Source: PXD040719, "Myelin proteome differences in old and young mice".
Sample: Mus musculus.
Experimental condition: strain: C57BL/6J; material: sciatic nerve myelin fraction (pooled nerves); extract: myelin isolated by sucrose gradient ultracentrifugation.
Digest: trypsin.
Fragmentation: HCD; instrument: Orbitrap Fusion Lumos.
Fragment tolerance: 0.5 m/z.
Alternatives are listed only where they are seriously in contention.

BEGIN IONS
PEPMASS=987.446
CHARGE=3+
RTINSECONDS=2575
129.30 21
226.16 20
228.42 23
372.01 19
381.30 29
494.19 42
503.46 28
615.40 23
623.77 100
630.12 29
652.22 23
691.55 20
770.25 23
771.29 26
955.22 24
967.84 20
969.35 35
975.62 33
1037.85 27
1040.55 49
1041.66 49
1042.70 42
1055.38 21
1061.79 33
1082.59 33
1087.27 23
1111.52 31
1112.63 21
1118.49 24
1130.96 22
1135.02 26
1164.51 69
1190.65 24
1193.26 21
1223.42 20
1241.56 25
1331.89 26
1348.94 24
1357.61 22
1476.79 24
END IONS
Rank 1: unassigned